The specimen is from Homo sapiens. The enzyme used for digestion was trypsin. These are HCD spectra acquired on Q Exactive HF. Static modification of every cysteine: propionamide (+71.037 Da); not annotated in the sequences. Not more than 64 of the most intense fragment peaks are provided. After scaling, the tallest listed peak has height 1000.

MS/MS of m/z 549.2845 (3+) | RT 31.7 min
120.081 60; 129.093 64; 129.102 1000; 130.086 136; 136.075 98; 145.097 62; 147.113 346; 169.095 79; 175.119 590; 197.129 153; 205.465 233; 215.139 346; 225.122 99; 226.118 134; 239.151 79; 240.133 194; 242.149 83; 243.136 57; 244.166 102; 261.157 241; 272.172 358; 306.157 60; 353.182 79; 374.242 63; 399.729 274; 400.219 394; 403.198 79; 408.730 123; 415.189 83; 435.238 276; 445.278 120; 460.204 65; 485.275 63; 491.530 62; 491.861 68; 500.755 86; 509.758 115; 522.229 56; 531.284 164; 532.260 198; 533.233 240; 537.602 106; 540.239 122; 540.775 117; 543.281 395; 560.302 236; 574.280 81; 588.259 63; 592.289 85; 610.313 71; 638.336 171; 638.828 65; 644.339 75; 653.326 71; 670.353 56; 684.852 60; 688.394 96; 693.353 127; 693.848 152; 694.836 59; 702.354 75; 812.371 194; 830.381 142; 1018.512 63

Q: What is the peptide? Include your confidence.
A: ELQKESDQKDALNK - confident, 99%

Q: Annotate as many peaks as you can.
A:
y1-H2O	129.102
precursor-H2O+++	543.281
y7-NH3++	400.219
y1	147.113
a2	215.139
y7-H2O++	399.729
y2	261.157
y5	560.302
b7-H2O	812.371
y11++	638.336
y12-NH3++	693.848
b7	830.381
y1-NH3	130.086
b12++	693.353
y7++	408.730
y4	445.278
y9++	509.758
b2-H2O	225.122
y6	688.394
y9-H2O++	500.755
b10-H2O++	592.289
int LQ	242.149
y10++	574.280
b3-H2O	353.182
y12++	702.354
b5-H2O	610.313
int KESD	460.204
y3	374.242
y9	1018.512
b5-NH3++	306.157
b2	243.136

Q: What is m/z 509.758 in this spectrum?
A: You are looking at y9++ at m/z 509.758, which corresponds to the last 9 residues (SDQKDALNK), charge 2+.

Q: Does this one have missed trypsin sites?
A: 2 (after K4 and K9).

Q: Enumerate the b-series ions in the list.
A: b2, b7 and b12.

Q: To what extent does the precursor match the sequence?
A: The theoretical m/z is 549.2846, which gives an error of -0.1 ppm.